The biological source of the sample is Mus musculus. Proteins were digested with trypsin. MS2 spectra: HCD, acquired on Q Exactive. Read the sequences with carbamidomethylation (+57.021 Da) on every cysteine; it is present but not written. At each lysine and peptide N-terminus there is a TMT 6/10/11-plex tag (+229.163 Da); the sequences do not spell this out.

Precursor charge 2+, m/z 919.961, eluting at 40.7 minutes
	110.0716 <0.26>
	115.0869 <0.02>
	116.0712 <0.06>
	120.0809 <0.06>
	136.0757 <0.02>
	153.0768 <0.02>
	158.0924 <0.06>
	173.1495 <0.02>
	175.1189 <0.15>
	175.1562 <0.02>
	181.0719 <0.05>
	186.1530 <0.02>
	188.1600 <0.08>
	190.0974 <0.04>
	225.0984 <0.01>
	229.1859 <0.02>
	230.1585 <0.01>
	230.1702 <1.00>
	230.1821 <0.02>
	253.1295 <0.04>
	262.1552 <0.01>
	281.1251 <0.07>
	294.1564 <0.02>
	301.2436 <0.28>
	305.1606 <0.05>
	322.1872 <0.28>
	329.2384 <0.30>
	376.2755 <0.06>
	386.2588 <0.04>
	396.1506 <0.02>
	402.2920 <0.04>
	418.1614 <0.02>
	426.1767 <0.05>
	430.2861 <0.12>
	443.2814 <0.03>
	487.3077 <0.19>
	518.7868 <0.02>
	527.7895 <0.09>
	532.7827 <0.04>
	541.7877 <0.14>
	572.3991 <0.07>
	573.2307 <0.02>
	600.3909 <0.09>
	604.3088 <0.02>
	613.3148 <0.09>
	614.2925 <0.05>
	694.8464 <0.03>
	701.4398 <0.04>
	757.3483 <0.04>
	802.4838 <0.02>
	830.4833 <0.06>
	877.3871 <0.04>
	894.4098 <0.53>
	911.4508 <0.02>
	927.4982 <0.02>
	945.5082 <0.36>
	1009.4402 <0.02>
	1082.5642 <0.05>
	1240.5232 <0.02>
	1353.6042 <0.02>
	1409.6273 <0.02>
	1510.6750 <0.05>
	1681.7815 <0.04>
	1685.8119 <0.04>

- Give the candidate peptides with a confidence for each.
  VTGLTEDHE(+14.02)YEFR, probability 90%

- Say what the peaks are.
  175.1189  y1
322.1872  y2
614.2925  y4
757.3483  y5
894.4098  y6
1009.4402  y7
1409.6273  y11
1510.6750  y12
329.2384  b1
430.2861  b2
487.3077  b3
600.3909  b4
701.4398  b5
830.4833  b6
945.5082  b7
1082.5642  b8
541.7877  b8++
613.3148  b9++
694.8464  b10++
158.0924  y1-NH3
305.1606  y2-NH3
877.3871  y6-NH3
927.4982  b7-H2O
532.7827  b8-H2O++
604.3088  b9-H2O++
301.2436  a1
402.2920  a2
572.3991  a4
802.4838  a6
911.4508  precursor-NH3++
253.1295  HE(+14.02)-CO internal
281.1251  HE(+14.02) internal
396.1506  DHE(+14.02) internal
573.2307  HE(+14.02)YE internal
110.0716  Imm-H
120.0809  Imm-F
136.0757  Imm-Y
230.1702  cleaved tag